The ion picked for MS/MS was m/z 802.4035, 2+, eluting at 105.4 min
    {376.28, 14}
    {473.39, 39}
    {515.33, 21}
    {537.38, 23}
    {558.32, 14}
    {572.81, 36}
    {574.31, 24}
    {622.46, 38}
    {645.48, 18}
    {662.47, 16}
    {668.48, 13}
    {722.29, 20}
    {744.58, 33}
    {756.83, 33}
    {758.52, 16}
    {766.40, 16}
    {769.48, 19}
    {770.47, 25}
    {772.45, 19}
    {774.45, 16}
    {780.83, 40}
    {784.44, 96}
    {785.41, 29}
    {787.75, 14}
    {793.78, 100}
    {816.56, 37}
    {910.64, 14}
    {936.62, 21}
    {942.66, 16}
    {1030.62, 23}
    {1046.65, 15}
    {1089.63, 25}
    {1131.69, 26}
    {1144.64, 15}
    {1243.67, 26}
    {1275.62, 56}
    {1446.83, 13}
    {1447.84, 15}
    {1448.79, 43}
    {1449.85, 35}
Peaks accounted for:
ion	m/z
precursor-H2O^2+	793.78
y10	1275.62
b9^2+	622.46
b8^2+	572.81
b9	1243.67
y8	1089.63
b7^2+	537.38
b6	936.62
b3	515.33
b8	1144.64
y5	668.48
Peptide call: (+229.16)-VGEC(+57.02)FNHAVWR
Confidence: 0.98
Modified residues: a TMT 6/10/11-plex tag on the N-terminus and carbamidomethylation on C4
Elemental formula: C69[13C]4H107N20[15N]O18S
Intensity explained: 34%
Bond coverage: 6 of 10
Order taken from the database: G2-E3, C4-N6, W10-R11

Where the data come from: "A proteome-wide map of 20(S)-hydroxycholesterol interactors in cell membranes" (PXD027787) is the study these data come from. The specimen is from Mus musculus. Recorded for this sample: strain: NIH3T3; material: cell lysate; extract: biotinylated 20(S)-hydroxycholesterol probe pulldown; method: TMT10plex labelling, real-time search. Proteins were subjected to digestion with trypsin. MS2 fragmentation method: CID. Fragment tolerance: 0.5 m/z.